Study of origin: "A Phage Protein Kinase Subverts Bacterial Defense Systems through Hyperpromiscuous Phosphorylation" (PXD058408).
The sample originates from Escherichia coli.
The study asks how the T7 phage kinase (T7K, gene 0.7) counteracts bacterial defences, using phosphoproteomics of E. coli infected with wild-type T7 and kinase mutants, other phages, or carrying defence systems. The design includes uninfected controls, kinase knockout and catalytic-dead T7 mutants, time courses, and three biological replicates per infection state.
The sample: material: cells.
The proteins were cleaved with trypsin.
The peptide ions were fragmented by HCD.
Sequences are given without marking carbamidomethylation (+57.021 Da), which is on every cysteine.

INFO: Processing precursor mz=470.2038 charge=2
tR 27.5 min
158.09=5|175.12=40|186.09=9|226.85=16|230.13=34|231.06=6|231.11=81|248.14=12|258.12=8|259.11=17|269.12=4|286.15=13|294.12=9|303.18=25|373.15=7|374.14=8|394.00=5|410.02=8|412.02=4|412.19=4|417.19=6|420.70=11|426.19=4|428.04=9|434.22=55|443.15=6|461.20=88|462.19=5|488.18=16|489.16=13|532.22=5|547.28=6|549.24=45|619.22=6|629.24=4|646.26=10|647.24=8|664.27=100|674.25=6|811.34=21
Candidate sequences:
#1 QFDDMQR 0.99
Monoisotopic mass: 938.3916 Da | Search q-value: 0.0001 | From protein: Signal recognition particle protein (ffh, P0AGD9) | Position in protein: 419-425
Labelled peaks: 175.12 y1, 303.18 y2, 434.22 y3, 549.24 y4, 664.27 y5, 811.34 y6, 158.09 y1-NH3, 286.15 y2-NH3, 417.19 y3-NH3, 532.22 y4-NH3, 646.26 y5-H2O, 647.24 y5-NH3, 258.12 b2-H2O, 259.11 b2-NH3, 373.15 b3-H2O, 374.14 b3-NH3, 488.18 b4-H2O, 489.16 b4-NH3, 619.22 b5-H2O, 248.14 a2, 461.20 parent-H2O^2, 231.06 internal DD